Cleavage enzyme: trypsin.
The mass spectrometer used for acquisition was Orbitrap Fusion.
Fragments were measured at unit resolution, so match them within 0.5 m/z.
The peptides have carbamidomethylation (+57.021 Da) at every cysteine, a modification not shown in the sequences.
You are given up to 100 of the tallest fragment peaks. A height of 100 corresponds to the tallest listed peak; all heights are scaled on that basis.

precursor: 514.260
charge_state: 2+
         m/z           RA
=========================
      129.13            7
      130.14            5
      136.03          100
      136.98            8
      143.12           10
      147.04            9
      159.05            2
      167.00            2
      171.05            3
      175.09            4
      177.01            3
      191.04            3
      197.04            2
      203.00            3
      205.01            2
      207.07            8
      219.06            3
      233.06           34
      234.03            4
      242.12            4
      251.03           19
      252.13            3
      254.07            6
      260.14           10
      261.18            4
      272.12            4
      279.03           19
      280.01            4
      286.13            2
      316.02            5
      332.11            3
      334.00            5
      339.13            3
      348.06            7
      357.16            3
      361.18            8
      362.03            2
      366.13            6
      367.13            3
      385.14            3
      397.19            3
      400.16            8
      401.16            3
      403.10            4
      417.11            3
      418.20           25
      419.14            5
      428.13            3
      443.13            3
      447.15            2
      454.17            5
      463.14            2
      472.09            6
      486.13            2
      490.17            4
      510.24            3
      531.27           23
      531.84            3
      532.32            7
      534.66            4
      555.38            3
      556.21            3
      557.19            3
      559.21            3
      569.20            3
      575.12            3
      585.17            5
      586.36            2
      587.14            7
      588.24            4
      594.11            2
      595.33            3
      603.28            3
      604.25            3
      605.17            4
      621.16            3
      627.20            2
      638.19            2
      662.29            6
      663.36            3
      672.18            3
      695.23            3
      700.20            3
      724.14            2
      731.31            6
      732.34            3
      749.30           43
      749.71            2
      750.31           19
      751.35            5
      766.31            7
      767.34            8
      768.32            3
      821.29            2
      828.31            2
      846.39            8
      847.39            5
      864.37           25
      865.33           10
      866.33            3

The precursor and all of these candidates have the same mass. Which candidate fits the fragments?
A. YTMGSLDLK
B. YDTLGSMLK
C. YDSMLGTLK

C

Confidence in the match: 99%
Ion assignments:
ion	m/z
y1	147.04
y2-H2O	242.12
a2	251.03
y2	260.14
b2	279.03
b3-H2O	348.06
y3	361.18
y3 isotope	362.03
y4-H2O	400.16
y4	418.20
y4 isotope	419.14
y5	531.27
y6	662.29
y6 isotope	663.36
y7-H2O	731.31
y7	749.30
y8-H2O	846.39
y8	864.37
y8 isotope	865.33